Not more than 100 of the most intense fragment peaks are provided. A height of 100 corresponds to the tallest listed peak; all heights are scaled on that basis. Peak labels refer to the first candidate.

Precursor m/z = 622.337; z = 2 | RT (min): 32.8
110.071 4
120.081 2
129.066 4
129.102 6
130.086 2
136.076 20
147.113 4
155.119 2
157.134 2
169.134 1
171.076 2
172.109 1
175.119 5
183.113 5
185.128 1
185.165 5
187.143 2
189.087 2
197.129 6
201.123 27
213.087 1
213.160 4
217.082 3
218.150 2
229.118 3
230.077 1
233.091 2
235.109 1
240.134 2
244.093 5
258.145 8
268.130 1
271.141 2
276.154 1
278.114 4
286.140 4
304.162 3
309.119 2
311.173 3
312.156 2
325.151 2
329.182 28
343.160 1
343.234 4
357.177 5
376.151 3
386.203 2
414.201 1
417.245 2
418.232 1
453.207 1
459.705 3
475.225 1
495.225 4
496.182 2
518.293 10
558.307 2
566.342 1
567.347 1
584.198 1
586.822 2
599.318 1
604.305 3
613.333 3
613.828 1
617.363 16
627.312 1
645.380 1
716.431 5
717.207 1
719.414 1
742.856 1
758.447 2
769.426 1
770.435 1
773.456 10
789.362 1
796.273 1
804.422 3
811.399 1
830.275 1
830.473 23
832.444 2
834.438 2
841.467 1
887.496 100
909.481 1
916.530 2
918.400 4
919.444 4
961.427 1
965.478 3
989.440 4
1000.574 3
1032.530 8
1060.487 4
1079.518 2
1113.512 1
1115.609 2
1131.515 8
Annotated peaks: 129.066 b2+; 175.119 y1+; 183.113 internal VT-H2O; 201.123 internal VT; 229.118 internal N[Deamidated]L; 244.093 b3+; 271.141 internal GGGV; 286.140 internal GN[Deamidated]L; 304.162 y2+; 329.182 a4+; 343.160 internal GN[Deamidated]LG; 357.177 b4+; 386.203 a5+; 414.201 b5+; 417.245 y3+; 453.207 b6-H2O+; 518.293 y4+; 558.307 y11++; 586.822 y12++; 599.318 a8+; 613.333 prec-H2O++; 613.828 prec-NH3++; 617.363 y5+; 627.312 b8+; 716.431 y6+; 773.456 y7+; 830.473 y8+; 887.496 y9+; 1000.574 y10+; 1115.609 y11+
Best hit: AGN[Deamidated]LGGGVVTIER
Match probability: 99%
Formula: C52H90N16O19 | Intensity explained: 59% | Cleavages seen: 12 of 12 | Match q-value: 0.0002 | Protein match: Large ribosomal subunit protein eL22 (RPL22, P35268) | Precursor neutral mass: 1242.659 Da | Order not shown by the fragments: none

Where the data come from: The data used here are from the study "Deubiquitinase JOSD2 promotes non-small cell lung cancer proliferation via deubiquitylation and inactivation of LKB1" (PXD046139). The sample analysed here came from Homo sapiens. Experimental condition: material: cell lysate affinity pull-down. Cleaved with trypsin. Recorded with HCD fragmentation (instrument: Q Exactive Plus).